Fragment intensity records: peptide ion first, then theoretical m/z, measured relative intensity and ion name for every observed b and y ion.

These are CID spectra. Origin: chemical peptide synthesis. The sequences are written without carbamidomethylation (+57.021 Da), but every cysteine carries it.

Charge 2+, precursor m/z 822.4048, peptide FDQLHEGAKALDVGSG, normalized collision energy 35
263.10 20 b2
319.16 30 y4
391.16 110 b3
434.19 40 y5
504.25 60 b4
513.75 20 b9++
547.27 30 y6
549.27 70 b10++
570.79 80 y12++
605.81 110 b11++
618.31 80 y7
627.33 60 y13++
641.30 210 b5
663.33 310 b12++
691.36 250 y14++
712.86 999 b13++
741.37 320 b14++
746.40 240 y8
748.87 130 y15++
770.35 390 b6
784.89 250 b15++
827.37 40 b7
874.46 270 y10
898.41 340 b8
1003.51 280 y11
1026.50 210 b9
1097.54 50 b10
1140.56 320 y12
1210.62 290 b11
1253.65 60 y13
1325.65 260 b12
1424.72 30 b13

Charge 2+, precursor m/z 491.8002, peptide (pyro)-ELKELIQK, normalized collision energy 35
147.11 170 y1
225.12 70 b2
241.63 60 b4++
275.17 380 y2
298.18 10 b5++
315.69 10 y5++
353.22 290 b3
354.72 120 b6++
379.74 440 y6++
388.26 529 y3
418.75 20 b7++
436.28 50 y7++
482.26 869 b4
501.34 829 y4
595.34 649 b5
630.38 999 y5
708.43 749 b6
758.48 80 y6
836.49 360 b7

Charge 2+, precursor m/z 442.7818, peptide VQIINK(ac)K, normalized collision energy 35
228.13 470 b2
317.22 10 y2
341.22 180 b3
393.25 60 y6++
431.26 110 y3
454.30 20 b4
544.35 350 y4
657.43 999 y5
738.45 10 b6
785.49 10 y6

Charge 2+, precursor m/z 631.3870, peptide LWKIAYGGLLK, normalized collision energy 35
260.20 30 y2
300.17 310 b2
428.27 110 b3
430.30 40 y4
481.81 440 y9++
487.32 160 y5
501.79 20 b9++
541.35 410 b4
574.84 140 y10++
612.39 130 b5
650.39 260 y6
721.42 889 y7
775.45 80 b6
832.47 20 b7
834.51 999 y8
889.49 10 b8
962.60 569 y9
1002.58 50 b9
1115.66 80 b10

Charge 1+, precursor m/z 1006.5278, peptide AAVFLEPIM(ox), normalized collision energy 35
376.19 999 y3
389.22 20 b4
502.30 50 b5
505.23 210 y4
618.32 120 y5
631.34 500 b6
728.40 80 b7
765.39 200 y6
841.48 380 b8
864.45 90 y7
935.49 20 y8

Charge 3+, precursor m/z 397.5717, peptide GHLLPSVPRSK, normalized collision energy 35
195.09 200 b2
244.15 280 y4++
259.66 20 b5++
293.69 40 y5++
303.17 60 b6++
308.17 100 b3
352.71 50 b7++
385.73 959 y7++
421.26 90 b4
442.27 170 y8++
487.30 999 y4
498.81 360 y9++
522.80 10 b10++
586.37 30 y5
605.34 280 b6
673.40 20 y6
704.41 50 b7
770.45 40 y7